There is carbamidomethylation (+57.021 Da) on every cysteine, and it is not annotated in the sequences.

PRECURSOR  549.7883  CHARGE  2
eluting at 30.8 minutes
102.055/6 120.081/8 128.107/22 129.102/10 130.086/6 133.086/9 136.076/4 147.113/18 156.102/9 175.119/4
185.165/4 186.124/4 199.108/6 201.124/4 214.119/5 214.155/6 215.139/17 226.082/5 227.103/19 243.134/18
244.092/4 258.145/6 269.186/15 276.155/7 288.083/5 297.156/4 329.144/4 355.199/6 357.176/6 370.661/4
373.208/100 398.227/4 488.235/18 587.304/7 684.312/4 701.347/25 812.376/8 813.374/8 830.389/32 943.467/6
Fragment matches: y1 at 147.113, y2 at 276.155, y3 at 373.208, y4 at 488.235, y5 at 587.304, y6 at 701.347, y7 at 830.389, y8 at 943.467, b1 at 156.102, b2 at 269.186, b3 at 398.227, y1-H2O at 129.102, y1-NH3 at 130.086, y2-H2O at 258.145, y3-H2O at 355.199, y7-H2O at 812.376, a1 at 128.107, internal NV-CO at 186.124, internal PE-CO at 199.108, internal NV at 214.119, internal IE-CO at 215.139, internal EN-H2O at 226.082, internal PE at 227.103, internal IE at 243.134, internal EN at 244.092, internal NVD at 329.144, internal IEN at 357.176, immonium E at 102.055
Interpretation: [Acetyl]-LIENVDPEK (confidence 99%)
Mods: acetylation on the N-terminus | Elemental formula: C48H79N11O18 | Calculated mass: 1097.5605 Da | Precursor neutral mass: 1097.562 Da

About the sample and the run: The sample is from Homo sapiens. For digestion, trypsin was used. How were the ions fragmented? By HCD.